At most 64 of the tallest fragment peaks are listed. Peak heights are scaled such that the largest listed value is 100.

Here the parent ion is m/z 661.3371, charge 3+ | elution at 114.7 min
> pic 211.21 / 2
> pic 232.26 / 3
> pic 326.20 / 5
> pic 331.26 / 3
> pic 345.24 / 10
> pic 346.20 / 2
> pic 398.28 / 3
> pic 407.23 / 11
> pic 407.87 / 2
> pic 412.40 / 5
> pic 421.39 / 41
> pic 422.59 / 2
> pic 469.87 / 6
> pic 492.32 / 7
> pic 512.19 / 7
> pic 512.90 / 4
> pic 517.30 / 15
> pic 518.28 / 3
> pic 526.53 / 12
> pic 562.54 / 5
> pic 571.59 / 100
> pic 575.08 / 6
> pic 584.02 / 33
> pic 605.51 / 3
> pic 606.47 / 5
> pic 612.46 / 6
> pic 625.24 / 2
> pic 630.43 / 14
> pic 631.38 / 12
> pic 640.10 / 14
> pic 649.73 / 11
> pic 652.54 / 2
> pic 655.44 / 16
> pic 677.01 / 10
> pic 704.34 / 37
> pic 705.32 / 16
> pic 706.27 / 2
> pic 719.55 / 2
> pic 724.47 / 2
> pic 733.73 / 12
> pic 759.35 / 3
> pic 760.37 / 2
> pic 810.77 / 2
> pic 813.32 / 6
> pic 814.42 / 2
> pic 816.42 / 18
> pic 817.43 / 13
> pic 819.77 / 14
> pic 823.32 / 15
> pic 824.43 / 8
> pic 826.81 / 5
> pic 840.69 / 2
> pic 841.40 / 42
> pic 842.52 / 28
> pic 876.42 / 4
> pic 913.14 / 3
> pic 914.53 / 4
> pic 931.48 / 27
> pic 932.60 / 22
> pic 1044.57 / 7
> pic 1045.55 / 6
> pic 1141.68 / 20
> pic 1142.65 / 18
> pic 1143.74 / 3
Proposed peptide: [+229.1629]-DFPDHPLDGELWVGR
Assignment confidence: secure
PTMs: a TMT 6/10/11-plex tag on the N-terminus; Theoretical neutral mass: 1980.9897 Da; Error: -0.1 ppm; Explained intensity: 76%; Bonds covered: 12 of 14; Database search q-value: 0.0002; From protein: DNA ligase (PAPYR_9787, A0ABQ8U7K5); Protein positions: 127-141; Protein's organism: Paratrimastix pyriformis; Observed mass: 1980.989 Da; Order not shown by the fragments: P3-D4, G14-R15
Peak annotations: y2 = 232.26; y3 = 331.26; b1 = 345.24; b5^2 = 421.39; b6^2 = 469.87; b2 = 492.32; y4 = 517.30; y4 isotope = 518.28; b7^2 = 526.53; y10^2 = 571.59; b8^2 = 584.02; y5 = 630.43; y11^2 = 640.10; prec-H2O^3 = 655.44; b10^2 = 677.01; b4 = 704.34; b4 isotope = 705.32; b11-H2O^2 = 724.47; b11^2 = 733.73; y6 = 759.35; y7 = 816.42; y14^2 = 819.77; b5-H2O = 823.32; b5-H2O isotope = 824.43; b5 = 841.40; b5 isotope = 842.52; y8 = 931.48; y9 = 1044.57; y10 = 1141.68; y10 isotope = 1142.65

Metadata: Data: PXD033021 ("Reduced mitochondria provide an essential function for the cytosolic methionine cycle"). The sample under study is from Paratrimastix pyriformis. Sample conditions: material: cells; tmt channels: differential centrifugation subcellular fractions (LOPIT). The peptides come from proteins digested with trypsin. Which instrument and fragmentation? Orbitrap Fusion and CID. Fragment tolerance: 0.5 m/z.